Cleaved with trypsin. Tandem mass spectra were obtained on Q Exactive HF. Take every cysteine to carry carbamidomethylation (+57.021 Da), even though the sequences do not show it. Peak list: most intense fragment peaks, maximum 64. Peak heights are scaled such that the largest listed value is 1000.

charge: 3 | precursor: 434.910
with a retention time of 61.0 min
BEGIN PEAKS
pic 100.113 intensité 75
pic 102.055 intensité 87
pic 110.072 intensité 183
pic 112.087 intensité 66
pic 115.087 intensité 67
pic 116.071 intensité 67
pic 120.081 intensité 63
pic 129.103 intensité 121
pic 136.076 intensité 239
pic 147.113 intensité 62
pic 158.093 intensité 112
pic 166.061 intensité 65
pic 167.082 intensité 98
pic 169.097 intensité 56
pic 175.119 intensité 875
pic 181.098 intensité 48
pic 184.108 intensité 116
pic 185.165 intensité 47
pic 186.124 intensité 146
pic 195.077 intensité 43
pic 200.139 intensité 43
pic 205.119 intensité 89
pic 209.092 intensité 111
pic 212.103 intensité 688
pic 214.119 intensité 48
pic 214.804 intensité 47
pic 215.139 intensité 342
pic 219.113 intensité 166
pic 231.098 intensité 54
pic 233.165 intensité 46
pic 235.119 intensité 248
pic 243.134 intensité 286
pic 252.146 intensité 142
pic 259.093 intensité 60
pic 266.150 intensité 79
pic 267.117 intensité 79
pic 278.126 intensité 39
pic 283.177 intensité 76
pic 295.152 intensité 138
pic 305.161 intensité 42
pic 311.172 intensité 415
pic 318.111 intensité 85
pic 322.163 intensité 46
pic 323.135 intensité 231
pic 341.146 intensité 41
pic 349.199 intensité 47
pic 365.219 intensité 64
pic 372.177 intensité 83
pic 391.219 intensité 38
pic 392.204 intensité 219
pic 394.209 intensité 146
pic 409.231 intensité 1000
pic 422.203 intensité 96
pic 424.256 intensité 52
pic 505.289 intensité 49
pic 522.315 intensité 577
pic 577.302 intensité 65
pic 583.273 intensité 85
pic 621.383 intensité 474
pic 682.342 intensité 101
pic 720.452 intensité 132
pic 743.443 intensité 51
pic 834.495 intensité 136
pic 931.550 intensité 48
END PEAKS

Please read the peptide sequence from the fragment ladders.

Neutral precursor mass: 1301.708 Da, from m/z 434.910 at charge 3+.

With water plus a proton (19.018) as the starting point, the y ladder from the C-terminus reads:
y1 175.119: +156.101 = R
y3 409.231: +234.112 = a gap that may be A + Y, or F + S, or H + P (this step gives no order)
y4 522.315: +113.084 = L/I
y5 621.383: +99.068 = V
y6 720.452: +99.069 = V
y7 834.495: +114.043 = N
y8 931.550: +97.055 = P
Between the last y ion and the whole peptide (MH+): 371.17 = a gap, not read here

b ladder (N-terminus first), start = proton (1.007):
b2 243.134: +242.127 = a gap that may be E + L/I, or K + N (this step gives no order)
b3 372.177: +129.043 = E
b5 583.273: +211.096 = a gap that may be N + P (this step gives no order)
b6 682.342: +99.069 = V

Putting the steps together: [242.127]EPNVVL[234.112]R. This is not a full sequence. L is written for L/I.

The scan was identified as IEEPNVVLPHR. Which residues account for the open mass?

The gap of 242.127 is IE, calculated 242.127.
The gap of 234.112 is PH, calculated 234.112.
Total: 1301.709 Da calculated, 1301.708 Da from the precursor.

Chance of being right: 0.99
Peak identities:
175.12  y1
409.23  y3
205.12  y3^2
522.32  y4
621.38  y5
720.45  y6
834.50  y7
931.55  y8
243.13  b2
372.18  b3
583.27  b5
682.34  b6
158.09  y1-17
295.15  y2-17
391.22  y3-18
392.20  y3-17
505.29  y4-17
215.14  a2
184.11  internal PN-28
186.12  internal NV-28
212.10  internal PN
214.12  internal NV
231.10  internal EE-28
235.12  internal PH
259.09  internal EE
311.17  internal PNV
323.14  internal EPN-18
341.15  internal EPN
102.06  Imm-E
110.07  Imm-H
112.09  Imm-R-17